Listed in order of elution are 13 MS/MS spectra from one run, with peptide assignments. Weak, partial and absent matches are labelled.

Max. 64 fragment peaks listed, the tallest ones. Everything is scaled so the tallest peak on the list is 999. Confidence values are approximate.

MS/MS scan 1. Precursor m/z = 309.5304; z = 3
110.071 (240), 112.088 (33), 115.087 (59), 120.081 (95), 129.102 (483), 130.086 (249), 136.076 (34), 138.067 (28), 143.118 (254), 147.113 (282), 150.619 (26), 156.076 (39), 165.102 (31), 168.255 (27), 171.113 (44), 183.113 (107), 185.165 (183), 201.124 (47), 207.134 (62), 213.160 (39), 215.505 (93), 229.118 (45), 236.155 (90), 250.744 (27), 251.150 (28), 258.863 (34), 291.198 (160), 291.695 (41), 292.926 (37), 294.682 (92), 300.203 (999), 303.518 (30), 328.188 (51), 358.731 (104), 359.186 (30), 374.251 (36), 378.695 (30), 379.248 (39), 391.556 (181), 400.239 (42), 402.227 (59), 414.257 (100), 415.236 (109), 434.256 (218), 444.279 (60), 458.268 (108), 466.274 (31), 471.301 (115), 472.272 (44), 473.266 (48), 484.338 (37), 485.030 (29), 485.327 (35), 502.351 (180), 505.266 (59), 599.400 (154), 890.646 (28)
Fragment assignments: 147.113 (y1 +K), 374.251 (y3 +RA), 502.351 (y4 +K), 599.400 (y5 +P), 300.203 (y5++), 414.257 (y7++ +ID), 213.160 (b2 +VI), 328.188 (b3 +D), 129.102 (y1-H2O), 130.086 (y1-NH3), 201.124 (y2-NH3), 484.338 (y4-H2O), 185.165 (a2), 229.118 (int ID), 112.088 (R-NH3 immonium)
Candidates, best first:
1. VIDPKRAK	95%
Mods: none | Calculated mass: 925.5709 Da | Matched intensity: 49% | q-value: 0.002 | Neutral mass: 925.569 Da

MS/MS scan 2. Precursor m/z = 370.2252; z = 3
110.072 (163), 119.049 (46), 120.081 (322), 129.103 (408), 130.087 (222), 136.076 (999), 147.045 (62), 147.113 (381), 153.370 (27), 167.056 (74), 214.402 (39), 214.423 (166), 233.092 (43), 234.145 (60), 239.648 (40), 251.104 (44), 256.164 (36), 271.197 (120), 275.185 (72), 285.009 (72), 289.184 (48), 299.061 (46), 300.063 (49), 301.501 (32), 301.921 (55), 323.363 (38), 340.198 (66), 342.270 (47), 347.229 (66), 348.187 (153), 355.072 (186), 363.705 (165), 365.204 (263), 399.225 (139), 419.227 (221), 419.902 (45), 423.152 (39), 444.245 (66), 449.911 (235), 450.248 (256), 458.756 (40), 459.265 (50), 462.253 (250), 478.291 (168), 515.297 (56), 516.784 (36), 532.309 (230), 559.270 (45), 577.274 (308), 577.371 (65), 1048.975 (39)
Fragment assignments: none
Candidates, best first: unidentified
Neutral mass: 1107.654 Da

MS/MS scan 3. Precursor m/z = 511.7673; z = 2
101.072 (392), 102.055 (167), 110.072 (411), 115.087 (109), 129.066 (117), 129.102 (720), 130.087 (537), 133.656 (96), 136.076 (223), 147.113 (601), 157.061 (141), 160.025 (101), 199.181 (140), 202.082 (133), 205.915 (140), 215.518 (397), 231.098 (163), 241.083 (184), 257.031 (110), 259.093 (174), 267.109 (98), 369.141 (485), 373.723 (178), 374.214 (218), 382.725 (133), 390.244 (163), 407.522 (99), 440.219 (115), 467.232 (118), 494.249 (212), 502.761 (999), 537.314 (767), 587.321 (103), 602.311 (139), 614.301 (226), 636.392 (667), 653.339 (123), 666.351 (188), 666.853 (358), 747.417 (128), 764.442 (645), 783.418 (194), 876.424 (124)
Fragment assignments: 147.113 (y1 +K), 390.244 (y3 +RS), 537.314 (y4 +F), 636.392 (y5 +V), 764.442 (y6 +Q), 382.725 (y6++), 259.093 (b2 +EE), 876.424 (b7), 129.102 (y1-H2O), 130.087 (y1-NH3), 747.417 (y6-NH3), 373.723 (y6-H2O++), 374.214 (y6-NH3++), 241.083 (b2-H2O), 369.141 (b3-H2O), 102.055 (a1), 231.098 (a2), 502.761 (precursor-H2O++), 101.072 (Q immonium)
Candidates, best first:
1. EEQVFRSK	90%
Mods: none | Calculated mass: 1021.5193 Da | Matched intensity: 65% | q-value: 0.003 | Neutral mass: 1021.520 Da

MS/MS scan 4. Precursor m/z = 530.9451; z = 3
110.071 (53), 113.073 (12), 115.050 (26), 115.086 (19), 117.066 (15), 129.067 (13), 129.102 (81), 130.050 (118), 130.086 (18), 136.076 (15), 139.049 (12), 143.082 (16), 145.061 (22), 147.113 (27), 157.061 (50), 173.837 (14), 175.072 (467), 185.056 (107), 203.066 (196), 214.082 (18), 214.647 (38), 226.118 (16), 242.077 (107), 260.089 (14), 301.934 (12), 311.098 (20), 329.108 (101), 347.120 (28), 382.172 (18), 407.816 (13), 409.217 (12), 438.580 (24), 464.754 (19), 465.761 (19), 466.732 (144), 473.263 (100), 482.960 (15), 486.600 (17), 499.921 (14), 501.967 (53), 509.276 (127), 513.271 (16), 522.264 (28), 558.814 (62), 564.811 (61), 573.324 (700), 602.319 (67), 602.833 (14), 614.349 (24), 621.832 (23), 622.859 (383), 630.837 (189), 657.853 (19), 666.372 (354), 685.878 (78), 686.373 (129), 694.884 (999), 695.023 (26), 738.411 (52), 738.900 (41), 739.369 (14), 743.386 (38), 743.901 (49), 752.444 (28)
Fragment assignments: 147.113 (y1 +K), 473.263 (y7++), 573.324 (y9++ +SL), 622.859 (y10++ +V), 666.372 (y11++ +S), 694.884 (y12++ +G), 203.066 (b2 +DS), 260.089 (b3 +G), 347.120 (b4 +S), 129.102 (y1-H2O), 130.086 (y1-NH3), 464.754 (y7-NH3++), 564.811 (y9-NH3++), 614.349 (y10-NH3++), 657.853 (y11-NH3++), 685.878 (y12-H2O++), 686.373 (y12-NH3++), 185.056 (b2-H2O), 242.077 (b3-H2O), 329.108 (b4-H2O), 175.072 (a2), 117.066 (int SG-CO), 145.061 (int SG)
Candidates, best first:
1. DSGSVSLQETRRQK	95%
Mods: none | Calculated mass: 1589.8121 Da | Matched intensity: 72% | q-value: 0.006 | Neutral mass: 1589.813 Da

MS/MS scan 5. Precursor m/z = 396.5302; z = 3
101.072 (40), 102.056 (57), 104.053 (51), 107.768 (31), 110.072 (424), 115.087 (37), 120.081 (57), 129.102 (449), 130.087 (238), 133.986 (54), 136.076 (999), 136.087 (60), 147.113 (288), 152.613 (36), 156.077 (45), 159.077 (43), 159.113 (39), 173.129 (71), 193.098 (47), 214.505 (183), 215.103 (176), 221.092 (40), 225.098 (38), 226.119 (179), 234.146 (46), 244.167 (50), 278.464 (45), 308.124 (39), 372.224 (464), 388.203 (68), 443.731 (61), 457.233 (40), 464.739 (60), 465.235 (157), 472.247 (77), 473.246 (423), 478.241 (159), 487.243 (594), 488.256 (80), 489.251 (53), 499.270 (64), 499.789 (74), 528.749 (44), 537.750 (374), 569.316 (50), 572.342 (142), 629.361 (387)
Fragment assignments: none
Candidates, best first: no peptide assigned
Neutral mass: 1186.569 Da

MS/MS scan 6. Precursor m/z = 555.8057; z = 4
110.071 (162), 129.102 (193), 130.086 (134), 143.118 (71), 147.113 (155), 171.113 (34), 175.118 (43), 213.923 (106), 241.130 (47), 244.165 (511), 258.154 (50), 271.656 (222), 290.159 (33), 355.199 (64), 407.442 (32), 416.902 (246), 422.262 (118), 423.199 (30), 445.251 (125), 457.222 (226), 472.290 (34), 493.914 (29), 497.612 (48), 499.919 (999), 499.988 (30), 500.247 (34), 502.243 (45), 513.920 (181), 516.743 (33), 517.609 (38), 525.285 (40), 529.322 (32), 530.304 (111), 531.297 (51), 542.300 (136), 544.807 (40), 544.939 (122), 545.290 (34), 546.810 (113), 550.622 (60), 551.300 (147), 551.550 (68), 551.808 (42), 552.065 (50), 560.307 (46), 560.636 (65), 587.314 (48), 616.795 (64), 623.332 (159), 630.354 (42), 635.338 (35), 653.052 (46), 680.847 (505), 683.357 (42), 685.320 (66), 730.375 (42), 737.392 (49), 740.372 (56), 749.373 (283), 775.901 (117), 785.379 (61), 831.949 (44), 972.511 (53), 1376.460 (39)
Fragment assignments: 175.118 (y1 +R), 445.251 (y5), 542.300 (y6 +P), 271.656 (y6++), 730.375 (y8 +TS), 972.511 (y10 +LE), 416.902 (b11+++), 497.612 (b13+++ +LE), 531.297 (b14+++ +T), 560.307 (b15+++ +S), 635.338 (b18+++ +PGA), 525.285 (y6-NH3), 737.392 (b13-NH3++), 551.300 (precursor-H2O++++), 551.550 (precursor-NH3++++)
Candidates, best first:
1. KPRSTRGPRPDLETSPGAAAR	90%
Mods: none | Calculated mass: 2219.1883 Da | Matched intensity: 19% | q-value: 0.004 | Neutral mass: 2219.194 Da

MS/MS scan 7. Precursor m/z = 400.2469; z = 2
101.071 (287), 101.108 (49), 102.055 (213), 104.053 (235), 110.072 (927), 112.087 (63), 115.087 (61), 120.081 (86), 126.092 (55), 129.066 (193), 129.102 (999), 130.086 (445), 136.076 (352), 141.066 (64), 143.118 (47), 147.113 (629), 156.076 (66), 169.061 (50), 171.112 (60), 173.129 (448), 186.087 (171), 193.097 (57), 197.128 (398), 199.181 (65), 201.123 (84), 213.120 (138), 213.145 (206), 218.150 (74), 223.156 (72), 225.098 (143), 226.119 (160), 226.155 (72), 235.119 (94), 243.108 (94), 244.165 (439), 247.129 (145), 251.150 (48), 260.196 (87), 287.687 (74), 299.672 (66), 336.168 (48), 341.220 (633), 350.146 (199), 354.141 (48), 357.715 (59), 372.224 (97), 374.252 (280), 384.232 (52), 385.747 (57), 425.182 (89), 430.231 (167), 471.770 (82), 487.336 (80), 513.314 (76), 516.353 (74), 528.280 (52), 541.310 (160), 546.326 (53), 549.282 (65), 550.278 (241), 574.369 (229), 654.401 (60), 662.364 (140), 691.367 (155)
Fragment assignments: none
Candidates, best first: no peptide assigned
Neutral mass: 798.479 Da

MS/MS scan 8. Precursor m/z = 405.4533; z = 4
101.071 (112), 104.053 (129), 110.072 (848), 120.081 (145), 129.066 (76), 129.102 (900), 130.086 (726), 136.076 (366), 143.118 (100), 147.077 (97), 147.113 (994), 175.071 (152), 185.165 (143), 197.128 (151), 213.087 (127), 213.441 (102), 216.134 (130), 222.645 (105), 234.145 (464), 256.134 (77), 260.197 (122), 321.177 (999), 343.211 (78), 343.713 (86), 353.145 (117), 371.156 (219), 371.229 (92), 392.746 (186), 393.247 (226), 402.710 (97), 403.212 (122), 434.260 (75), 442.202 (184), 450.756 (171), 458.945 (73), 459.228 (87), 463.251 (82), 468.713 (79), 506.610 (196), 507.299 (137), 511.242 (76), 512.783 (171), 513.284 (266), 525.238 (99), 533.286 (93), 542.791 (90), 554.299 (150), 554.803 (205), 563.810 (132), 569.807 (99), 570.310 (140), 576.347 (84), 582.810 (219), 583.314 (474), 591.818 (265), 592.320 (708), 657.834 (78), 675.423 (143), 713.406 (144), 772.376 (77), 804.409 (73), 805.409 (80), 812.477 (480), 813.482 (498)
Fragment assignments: none
Candidates, best first: no confident match
Neutral mass: 1617.784 Da

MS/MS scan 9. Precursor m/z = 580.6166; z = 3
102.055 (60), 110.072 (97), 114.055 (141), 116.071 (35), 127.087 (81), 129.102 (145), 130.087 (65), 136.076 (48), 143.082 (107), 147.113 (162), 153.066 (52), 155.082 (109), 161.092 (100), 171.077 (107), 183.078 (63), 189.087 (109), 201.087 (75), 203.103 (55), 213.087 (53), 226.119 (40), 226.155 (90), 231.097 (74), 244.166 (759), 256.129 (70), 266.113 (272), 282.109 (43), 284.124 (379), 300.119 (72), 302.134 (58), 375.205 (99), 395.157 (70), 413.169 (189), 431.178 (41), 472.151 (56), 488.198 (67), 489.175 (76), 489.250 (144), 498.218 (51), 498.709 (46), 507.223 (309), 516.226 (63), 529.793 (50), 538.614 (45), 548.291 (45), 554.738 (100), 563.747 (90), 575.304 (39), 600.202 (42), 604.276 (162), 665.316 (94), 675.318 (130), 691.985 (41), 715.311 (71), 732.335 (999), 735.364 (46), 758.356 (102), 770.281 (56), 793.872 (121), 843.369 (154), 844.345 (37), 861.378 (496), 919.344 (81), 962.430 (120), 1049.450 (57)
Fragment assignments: none
Candidates, best first: unassigned
Neutral mass: 1738.828 Da

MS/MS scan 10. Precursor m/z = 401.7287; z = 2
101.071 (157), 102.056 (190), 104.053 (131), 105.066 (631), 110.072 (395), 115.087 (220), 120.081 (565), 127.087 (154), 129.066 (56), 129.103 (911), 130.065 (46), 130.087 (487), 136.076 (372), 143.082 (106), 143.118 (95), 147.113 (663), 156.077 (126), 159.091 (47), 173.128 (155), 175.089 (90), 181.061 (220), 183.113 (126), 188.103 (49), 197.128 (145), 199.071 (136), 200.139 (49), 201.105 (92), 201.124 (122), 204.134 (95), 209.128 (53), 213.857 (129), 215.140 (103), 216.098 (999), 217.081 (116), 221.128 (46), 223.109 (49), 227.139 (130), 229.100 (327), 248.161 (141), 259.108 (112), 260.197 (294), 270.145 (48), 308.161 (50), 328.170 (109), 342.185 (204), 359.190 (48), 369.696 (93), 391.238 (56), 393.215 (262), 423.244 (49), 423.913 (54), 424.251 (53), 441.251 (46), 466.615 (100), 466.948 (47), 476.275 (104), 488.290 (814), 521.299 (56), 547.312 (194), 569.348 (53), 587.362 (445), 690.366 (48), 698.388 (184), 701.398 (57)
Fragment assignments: 147.113 (y1 +K), 260.197 (y2 +I), 391.238 (y3 +M), 488.290 (y4 +P), 587.362 (y5 +V), 216.098 (b2 +SQ), 129.103 (y1-H2O), 130.087 (y1-NH3), 698.388 (y6-NH3), 199.071 (b2-NH3), 188.103 (a2), 393.215 (precursor-NH3++), 328.170 (int VPM), 342.185 (int PMI), 441.251 (int VPMI), 101.071 (Q immonium), 104.053 (M immonium)
Candidates, best first:
1. SQVPMIK	90%
Mods: none | Calculated mass: 801.4419 Da | Matched intensity: 48% | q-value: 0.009 | Neutral mass: 801.443 Da

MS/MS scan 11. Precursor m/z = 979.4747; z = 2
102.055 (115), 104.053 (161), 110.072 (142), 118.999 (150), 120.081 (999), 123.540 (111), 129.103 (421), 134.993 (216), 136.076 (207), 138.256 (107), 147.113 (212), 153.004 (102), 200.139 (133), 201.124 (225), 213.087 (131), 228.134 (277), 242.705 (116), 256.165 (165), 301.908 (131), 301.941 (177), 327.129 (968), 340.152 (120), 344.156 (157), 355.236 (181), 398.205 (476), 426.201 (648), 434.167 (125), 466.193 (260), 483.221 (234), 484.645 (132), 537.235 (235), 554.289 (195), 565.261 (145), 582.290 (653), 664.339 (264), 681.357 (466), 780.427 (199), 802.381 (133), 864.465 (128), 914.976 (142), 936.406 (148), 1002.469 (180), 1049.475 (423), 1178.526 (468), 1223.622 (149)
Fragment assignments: none
Candidates, best first: unknown
Neutral mass: 1956.935 Da

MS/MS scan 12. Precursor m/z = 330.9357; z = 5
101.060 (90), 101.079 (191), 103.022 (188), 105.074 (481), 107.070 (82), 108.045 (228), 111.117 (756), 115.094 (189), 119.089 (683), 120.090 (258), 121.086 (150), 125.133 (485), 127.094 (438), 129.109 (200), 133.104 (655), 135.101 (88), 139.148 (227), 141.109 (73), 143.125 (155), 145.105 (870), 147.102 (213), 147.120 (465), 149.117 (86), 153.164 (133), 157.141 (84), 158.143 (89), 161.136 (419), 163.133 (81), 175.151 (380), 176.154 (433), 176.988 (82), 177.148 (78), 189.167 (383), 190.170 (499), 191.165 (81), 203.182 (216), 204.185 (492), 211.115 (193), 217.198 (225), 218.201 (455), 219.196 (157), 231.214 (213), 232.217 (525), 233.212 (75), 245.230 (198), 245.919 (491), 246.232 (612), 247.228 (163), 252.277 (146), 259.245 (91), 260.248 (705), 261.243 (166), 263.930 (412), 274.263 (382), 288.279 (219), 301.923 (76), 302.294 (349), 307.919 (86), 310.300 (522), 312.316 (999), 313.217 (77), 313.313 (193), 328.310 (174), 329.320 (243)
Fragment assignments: none
Candidates, best first: unidentified
Neutral mass: 1649.642 Da

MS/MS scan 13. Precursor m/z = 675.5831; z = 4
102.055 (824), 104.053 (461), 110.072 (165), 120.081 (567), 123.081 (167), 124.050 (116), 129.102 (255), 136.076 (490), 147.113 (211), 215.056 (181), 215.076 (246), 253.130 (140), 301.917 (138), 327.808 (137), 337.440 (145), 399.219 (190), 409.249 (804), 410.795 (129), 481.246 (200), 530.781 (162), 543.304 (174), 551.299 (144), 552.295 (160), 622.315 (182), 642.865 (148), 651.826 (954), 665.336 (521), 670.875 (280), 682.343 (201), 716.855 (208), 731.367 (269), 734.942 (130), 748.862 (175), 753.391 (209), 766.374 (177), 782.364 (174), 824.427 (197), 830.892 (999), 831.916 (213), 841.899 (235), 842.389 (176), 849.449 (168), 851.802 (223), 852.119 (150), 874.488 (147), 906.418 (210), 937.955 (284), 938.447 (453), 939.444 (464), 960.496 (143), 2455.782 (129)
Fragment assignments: none
Candidates, best first: unknown
Neutral mass: 2698.303 Da

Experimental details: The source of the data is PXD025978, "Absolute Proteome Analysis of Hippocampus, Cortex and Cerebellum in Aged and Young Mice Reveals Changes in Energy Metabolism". Organism of origin: Mus musculus. Label-free total protein approach proteomics comparing young (1 month) and aged (22 month) mouse brains. Hippocampus, frontal cortex and cerebellum from five animals per age group were analysed to assess age-related changes in energy metabolism and neurotransmission proteins. Conditions of this sample: strain: C57BL/10J; extract: SDS lysate, MED FASP LysC and trypsin digest. Protease: trypsin. The instrument in this experiment was Q Exactive HF; ions were fragmented by HCD.